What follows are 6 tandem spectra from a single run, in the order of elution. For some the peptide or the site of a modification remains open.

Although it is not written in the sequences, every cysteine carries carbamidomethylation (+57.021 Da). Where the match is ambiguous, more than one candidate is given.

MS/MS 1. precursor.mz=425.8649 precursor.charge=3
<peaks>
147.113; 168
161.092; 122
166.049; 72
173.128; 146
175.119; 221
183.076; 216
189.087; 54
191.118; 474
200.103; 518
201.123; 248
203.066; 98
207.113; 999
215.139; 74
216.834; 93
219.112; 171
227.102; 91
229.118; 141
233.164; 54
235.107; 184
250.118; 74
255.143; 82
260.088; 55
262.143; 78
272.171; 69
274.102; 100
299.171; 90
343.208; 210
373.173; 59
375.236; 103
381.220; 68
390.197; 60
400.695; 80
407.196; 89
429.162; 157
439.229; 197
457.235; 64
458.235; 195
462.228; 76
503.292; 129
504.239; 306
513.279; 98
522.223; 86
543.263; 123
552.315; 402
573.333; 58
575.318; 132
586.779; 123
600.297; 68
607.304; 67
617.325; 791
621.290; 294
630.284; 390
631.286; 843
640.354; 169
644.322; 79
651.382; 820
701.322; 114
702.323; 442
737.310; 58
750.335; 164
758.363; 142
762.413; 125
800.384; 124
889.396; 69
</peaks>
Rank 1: ISDAMNMGHTAK
Conf.: high, 90%
Modifications: none; Matched intensity: 9%; From protein: Ubiquinone biosynthesis protein COQ9, mitochondrial (COQ9, Q2NL34); Precursor neutral mass: 1274.573 Da; Stretches of unproven order: I1-S2, D3-A4, G8-A11
Matched peaks: b2 201.12 | y4-NH3 439.23 | y1 147.11 | a2 173.13 | y7 758.36 | y5 513.28 | y6 644.32 | y8 889.40
Likely also present: AQVIYTR (2+), giving y1 175.12 | b2 200.10 | b3 299.17 | y4 552.32 | b5 575.32 | y5 651.38

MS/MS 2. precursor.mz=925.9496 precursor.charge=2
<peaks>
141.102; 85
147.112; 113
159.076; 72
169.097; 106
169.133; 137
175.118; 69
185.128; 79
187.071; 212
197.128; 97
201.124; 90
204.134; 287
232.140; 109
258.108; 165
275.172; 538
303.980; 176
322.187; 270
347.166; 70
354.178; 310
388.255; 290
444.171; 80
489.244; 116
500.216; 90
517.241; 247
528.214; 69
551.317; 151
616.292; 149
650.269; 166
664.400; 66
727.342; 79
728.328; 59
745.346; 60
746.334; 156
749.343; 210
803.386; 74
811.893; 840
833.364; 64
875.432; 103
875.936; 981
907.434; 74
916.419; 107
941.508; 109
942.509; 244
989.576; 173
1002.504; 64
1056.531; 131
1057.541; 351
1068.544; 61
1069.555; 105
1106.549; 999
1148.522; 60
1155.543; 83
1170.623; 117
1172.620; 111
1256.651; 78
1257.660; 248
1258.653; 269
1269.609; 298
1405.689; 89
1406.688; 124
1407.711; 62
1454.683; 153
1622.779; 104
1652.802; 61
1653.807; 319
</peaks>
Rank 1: EVPAGQYPFIVTSDDGR
Conf.: very high, 99%
Modifications: none; Matched intensity: 34%; From protein: 5'-nucleotidase (NT5E, Q05927); Precursor neutral mass: 1849.885 Da; Stretches of unproven order: E1-V2, P3-A4, G5-Q6, P8-I10, T12-D14
Matched peaks: y10 1106.55 | y15++ 811.89 | int PAGQ 354.18 | y11 1269.61 | int PAGQY 517.24 | y7 749.34 | y6 650.27 | y13 1454.68 | y2 232.14 | y15 1622.78 | a2 201.12 | b7-H2O 727.34 | y15-NH3++ 803.39 | y3 347.17 | y1 175.12 | b7 745.35 | b7-NH3 728.33

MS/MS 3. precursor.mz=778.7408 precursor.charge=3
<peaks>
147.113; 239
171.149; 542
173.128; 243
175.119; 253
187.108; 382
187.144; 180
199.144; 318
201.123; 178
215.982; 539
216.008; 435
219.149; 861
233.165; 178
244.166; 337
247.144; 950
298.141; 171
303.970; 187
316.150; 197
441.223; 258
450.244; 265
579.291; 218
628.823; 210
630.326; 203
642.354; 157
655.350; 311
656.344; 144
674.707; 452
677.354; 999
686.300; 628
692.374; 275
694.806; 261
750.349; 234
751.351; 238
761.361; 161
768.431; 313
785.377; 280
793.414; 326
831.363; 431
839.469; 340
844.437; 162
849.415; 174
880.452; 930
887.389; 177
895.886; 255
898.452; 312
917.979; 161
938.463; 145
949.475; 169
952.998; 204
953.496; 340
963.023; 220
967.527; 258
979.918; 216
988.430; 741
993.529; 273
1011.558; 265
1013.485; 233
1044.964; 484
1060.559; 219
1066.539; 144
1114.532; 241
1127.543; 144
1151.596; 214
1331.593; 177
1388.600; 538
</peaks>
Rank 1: RLEQQLAQTDGTLSTLEFQR
Conf.: very high, 99%
Modifications: none; Matched intensity: 20%; From protein: Charged multivesicular body protein 4a (CHMP4A, A2VDY3); Precursor neutral mass: 2333.201 Da; Stretches of unproven order: R1-Q5, T9-D10, G11-T12, F18-Q19
Matched peaks: y7 880.45 | b7 839.47 | y6 793.41 | b6 768.43 | b5 655.35 | y5 692.37 | y8 993.53 | y3 450.24 | b8 967.53 | y1 175.12 | y4 579.29 | y10 1151.60
Likely also present: VFIGQECIGGCTDLVNMHER (3+), giving b2 247.14 | y5 686.30 | y7 898.45 | y8 1013.49 | y9 1114.53 | y12 1388.60

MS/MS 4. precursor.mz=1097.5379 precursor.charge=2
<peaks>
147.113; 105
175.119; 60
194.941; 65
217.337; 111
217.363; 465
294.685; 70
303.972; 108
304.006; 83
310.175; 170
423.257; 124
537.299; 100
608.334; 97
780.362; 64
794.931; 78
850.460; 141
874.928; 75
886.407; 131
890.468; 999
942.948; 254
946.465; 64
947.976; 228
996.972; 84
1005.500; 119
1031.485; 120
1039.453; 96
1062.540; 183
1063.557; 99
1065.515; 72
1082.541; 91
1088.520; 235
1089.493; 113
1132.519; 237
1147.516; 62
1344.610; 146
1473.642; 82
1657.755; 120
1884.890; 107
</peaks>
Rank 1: SPDDPSRYITPDELANLYK
Conf.: very high, 99%
Modifications: none; Matched intensity: 68%; From protein: Alpha-enolase (ENO1, Q9XSJ4); Precursor neutral mass: 2193.061 Da; Stretches of unproven order: S1-P2, P5-I9, P11-D12
Matched peaks: y15++ 890.47 | b17++ 942.95 | b10 1132.52 | prec-H2O++ 1088.52 | y16++ 947.98 | y9 1062.54 | y2 310.18 | b12 1344.61 | y7 850.46 | b16++ 886.41 | y3 423.26 | b9 1031.49 | b15 1657.76 | y17++ 1005.50 | b17 1884.89 | y1 147.11 | y4 537.30 | y5 608.33 | y17-NH3++ 996.97 | b13 1473.64

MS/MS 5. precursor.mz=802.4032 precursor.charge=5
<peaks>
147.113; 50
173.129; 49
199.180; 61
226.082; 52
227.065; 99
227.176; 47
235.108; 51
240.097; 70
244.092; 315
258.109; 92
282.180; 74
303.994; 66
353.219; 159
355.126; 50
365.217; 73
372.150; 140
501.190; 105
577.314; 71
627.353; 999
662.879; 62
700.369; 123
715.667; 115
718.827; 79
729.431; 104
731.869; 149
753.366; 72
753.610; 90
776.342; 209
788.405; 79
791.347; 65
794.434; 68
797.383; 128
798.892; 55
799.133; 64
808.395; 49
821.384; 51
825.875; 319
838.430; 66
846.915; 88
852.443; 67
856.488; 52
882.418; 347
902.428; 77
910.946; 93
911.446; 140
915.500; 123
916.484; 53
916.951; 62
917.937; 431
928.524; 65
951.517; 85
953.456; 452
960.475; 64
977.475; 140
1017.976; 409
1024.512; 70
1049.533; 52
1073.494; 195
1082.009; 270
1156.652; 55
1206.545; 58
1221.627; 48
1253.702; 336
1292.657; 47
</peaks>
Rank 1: VHEEEIRELQAQLQEQQVQVEMDM(+15.99)SKPDLTAALR
Conf.: low, 50%
Alternative assignments: VHEEEIRELQAQLQEQQVQVEM(+15.99)DMSKPDLTAALR (low, 40%)
Precursor neutral mass: 4006.980 Da
Matched peaks, assuming the first: b12++ 731.87 | y16++ isotope 911.45 | y14++ 797.38 | y16++ 910.95 | y15++ 846.92 | b13++ 788.41 | y16-NH3++ 902.43 | y18++ 1024.51 | b14++ 852.44 | y17++ 960.48 | b15++ 916.95 | y8 856.49

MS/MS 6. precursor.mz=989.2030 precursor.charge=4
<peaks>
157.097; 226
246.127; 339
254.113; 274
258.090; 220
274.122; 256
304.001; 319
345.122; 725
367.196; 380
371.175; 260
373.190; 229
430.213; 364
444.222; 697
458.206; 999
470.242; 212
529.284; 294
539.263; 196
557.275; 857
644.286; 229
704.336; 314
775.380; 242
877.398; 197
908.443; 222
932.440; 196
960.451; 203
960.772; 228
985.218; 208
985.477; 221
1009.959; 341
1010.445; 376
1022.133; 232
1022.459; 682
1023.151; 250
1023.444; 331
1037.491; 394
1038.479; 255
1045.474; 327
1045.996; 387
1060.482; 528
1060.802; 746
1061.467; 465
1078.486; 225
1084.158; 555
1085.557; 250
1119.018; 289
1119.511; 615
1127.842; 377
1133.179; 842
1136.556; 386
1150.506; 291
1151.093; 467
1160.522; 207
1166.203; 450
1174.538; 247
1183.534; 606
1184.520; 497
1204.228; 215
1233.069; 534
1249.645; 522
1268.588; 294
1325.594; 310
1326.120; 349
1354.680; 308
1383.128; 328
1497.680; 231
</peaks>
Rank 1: SPCIVFADADLDNAVEFAHQGVFYHQGQCCIAASR
Conf.: very high, 99%
Modifications: only the fixed ones; Matched intensity: 58%; From protein: Aldehyde dehydrogenase 1A1 (ALDH1A1, P48644); Precursor neutral mass: 3952.783 Da; Stretches of unproven order: S1-C3, A9-L11, H19-Q20, G21-Y24, G27-R35
Matched peaks: b4 458.21 | b5 557.28 | y30+++ 1133.18 | b3 345.12 | y9 1022.46 | y19++ isotope 1119.51 | y20++ 1183.53 | y29+++ 1084.16 | y21++ 1233.07 | y28+++ 1060.48 | y31+++ 1166.20 | a4 430.21 | y17++ 1009.96 | int CI-CO 246.13 | y24++ 1383.13 | y18++ 1045.47 | b6 704.34 | y23++ 1325.59 | y22++ 1268.59 | a5 529.28 | y10 1150.51 | y19++ 1119.02 | int PCI 371.18 | int CI 274.12 | y20-H2O++ 1174.54 | b7 775.38 | y27+++ 1022.13 | y11++ 644.29 | int CIV 373.19 | a2 157.10 | int PC 258.09 | int PCIV 470.24 | y15++ 877.40 | b5-H2O 539.26 | y16-H2O++ 932.44

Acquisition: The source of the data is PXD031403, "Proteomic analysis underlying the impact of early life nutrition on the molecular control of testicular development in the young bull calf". The sample was sourced from Bos taurus. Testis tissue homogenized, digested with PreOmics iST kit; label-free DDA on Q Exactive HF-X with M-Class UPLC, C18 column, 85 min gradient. Conditions of this sample: material: testes parenchyma. For digestion, trypsin was used. The peptide ions were fragmented by HCD.